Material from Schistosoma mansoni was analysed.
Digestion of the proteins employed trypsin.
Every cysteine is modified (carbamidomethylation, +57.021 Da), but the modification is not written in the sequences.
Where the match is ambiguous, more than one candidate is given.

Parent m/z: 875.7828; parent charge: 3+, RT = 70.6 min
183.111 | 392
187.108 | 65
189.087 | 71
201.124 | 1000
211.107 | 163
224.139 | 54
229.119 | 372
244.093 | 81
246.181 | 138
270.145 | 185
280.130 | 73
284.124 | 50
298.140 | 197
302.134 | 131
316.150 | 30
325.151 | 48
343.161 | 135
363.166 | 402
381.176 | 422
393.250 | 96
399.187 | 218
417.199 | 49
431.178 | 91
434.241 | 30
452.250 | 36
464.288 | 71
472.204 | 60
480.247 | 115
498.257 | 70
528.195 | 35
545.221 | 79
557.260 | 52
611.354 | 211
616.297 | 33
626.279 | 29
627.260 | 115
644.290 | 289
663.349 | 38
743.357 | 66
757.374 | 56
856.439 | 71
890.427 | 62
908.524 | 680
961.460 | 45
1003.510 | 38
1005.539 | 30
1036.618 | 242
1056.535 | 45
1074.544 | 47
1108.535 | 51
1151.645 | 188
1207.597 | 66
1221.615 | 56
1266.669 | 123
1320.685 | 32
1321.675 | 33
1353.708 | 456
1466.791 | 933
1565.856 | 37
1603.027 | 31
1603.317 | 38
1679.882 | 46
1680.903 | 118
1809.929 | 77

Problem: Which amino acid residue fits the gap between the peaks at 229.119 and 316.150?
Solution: They sit 87.031 apart, and that matches serine (S) (residue mass 87.032).

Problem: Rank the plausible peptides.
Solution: EVSTVSDVENVLSDDKPTVFAFVK (confidence 99%)

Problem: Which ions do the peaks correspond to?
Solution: {"y2 +VK": 246.18, "y3 +F": 393.25, "y4 +A": 464.29, "y5 +F": 611.35, "y8 +PTV": 908.52, "y9 +K": 1036.62, "y10 +D": 1151.65, "y11 +D": 1266.67, "y12 +S": 1353.71, "y13 +L": 1466.79, "y14 +V": 1565.86, "b2 +EV": 229.12, "b3 +S": 316.15, "b4 +T": 417.20, "y18-NH3++": 1003.51, "b2-H2O": 211.11, "b3-H2O": 298.14, "b4-H2O": 399.19, "b5-H2O": 498.26, "b21-NH3++": 1108.54, "a2": 201.12, "int VS": 187.11, "int ST": 189.09, "int EN": 244.09, "int VSD-H2O": 284.12, "int VSD": 302.13, "int VEN-H2O": 325.15, "int VEN": 343.16, "int SDVE": 431.18, "int PTVFAF": 663.35}

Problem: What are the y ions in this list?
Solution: y2, y3, y4, y5, y8, y9, y10, y11, y12, y13 and y14.

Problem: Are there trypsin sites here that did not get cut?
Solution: Missed cleavages: none.

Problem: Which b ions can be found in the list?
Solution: b2, b3 and b4.

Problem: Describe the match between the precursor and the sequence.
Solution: theoretical_mz=875.7813; error=+1.7 ppm.